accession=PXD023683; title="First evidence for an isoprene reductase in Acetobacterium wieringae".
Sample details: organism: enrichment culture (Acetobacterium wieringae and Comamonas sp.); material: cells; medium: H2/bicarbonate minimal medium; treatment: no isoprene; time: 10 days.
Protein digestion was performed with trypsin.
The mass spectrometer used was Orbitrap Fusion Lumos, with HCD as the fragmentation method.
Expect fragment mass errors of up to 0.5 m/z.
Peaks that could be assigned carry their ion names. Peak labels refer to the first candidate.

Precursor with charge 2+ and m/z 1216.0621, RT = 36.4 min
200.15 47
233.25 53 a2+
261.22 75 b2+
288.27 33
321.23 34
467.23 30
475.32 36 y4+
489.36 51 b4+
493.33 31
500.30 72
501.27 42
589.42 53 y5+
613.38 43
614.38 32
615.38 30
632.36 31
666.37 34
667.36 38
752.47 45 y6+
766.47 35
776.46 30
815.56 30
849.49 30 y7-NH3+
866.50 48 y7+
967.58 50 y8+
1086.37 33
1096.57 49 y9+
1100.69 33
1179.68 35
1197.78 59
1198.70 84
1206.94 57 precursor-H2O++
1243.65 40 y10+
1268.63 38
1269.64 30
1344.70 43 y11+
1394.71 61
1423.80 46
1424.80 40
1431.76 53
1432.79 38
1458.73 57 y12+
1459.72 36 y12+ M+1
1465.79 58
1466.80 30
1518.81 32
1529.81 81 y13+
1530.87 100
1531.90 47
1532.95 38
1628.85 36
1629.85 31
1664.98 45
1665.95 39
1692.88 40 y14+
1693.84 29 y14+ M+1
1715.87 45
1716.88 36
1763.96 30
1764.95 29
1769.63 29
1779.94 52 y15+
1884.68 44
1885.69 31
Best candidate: FLLDYSYANTM[+15.9949]ETNYNNTLK (prob. 0.99)
Mods: oxidation on M11 | Molecular formula: C108H159N25O37S | Explained intensity: 33% | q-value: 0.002 | Precursor neutral mass: 2430.110 Da | Order not fixed by the main ion series: F1-L2, L3-D4, N17-K20